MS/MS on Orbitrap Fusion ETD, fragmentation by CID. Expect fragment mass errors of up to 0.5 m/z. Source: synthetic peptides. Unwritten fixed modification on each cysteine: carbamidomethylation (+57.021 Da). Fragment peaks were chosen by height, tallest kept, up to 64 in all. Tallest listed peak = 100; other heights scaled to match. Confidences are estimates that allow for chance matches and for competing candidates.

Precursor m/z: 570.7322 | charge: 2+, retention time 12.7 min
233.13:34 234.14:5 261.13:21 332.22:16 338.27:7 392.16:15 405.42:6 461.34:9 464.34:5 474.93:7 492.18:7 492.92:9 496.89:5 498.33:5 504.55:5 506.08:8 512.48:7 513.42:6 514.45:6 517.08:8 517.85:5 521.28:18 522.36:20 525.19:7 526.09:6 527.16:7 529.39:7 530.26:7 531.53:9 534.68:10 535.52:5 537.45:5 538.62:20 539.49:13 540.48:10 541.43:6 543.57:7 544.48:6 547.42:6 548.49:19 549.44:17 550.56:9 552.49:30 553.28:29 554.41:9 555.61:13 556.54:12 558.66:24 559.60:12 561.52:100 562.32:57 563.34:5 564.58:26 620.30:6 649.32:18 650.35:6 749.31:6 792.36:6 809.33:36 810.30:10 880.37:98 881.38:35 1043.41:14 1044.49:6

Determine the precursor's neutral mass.
1139.450 Da. Working: subtract the proton mass 1.00728 from the m/z, then multiply by 2.

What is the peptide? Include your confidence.
PYACQECGR, confident, 99%

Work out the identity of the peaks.
- y3, 392.16
- y4, 521.28
- y5, 649.32
- y6, 809.33
- y7, 880.37
- y8, 1043.41
- y8²⁺, 522.36
- b2, 261.13
- b3, 332.22
- b4, 492.18
- b5, 620.30
- b6, 749.31
- y6-NH3, 792.36
- a2, 233.13
- precursor-H2O²⁺, 561.52
- y5+i, 650.35
- y6+i, 810.30
- y7+i, 881.38
- y8+i, 1044.49

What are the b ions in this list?
b2, b3, b4, b5 and b6.

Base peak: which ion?
The ion observed at m/z 561.52 is precursor-H2O²⁺. It represents the whole peptide after loss of water.

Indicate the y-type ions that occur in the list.
y3, y4, y5, y6, y7 and y8.

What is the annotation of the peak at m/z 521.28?
That peak, m/z 521.28, is y4: the last 4 residues (ECGR), charge 1+.